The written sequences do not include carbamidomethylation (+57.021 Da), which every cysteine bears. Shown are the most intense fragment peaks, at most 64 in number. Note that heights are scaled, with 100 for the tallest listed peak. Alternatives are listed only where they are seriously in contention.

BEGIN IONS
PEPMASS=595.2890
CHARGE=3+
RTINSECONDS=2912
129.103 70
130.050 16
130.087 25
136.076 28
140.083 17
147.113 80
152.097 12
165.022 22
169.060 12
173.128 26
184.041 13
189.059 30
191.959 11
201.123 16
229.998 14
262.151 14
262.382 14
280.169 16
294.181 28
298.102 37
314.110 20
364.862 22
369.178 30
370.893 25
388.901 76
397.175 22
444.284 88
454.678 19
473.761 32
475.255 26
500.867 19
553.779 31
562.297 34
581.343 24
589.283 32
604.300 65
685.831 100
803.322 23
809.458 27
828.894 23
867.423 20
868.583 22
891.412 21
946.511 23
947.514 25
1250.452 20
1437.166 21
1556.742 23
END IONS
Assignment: QGEVYTCHVEHPSLK
Posterior probability: 0.99
Other contenders: none found
Formula: C77H118N22O25S
Monoisotopic mass: 1782.8359 Da
Explained intensity: 54%
Bonds covered: 8 of 14
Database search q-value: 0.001
Measured neutral mass: 1782.845 Da
Peptide ends: one end was not made by the enzyme
Residues whose order the peaks leave open: Q1-V4, V9-E10, P12-L14
Annotated peaks: {"147.113": "y1", "444.284": "y4", "581.343": "y5", "809.458": "y7", "946.511": "y8", "473.761": "y8++", "553.779": "y9++", "604.300": "y10++", "685.831": "y11++", "129.103": "y1-H2O", "130.087": "y1-NH3", "169.060": "b2-NH3", "298.102": "b3-NH3", "397.175": "b4-NH3", "589.283": "precursor-H2O+++", "173.128": "SL-CO internal", "201.123": "SL internal", "136.076": "immonium Y", "947.514": "y8 isotope"}

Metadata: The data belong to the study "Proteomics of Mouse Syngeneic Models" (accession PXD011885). Sample from Mus musculus. Recorded for this sample: strain: A20; tumor type: B cell lymphoma; extract: membrane-enriched fraction. The proteins were cleaved with trypsin. The fragmentation method was HCD, and the measurements were made on Q Exactive.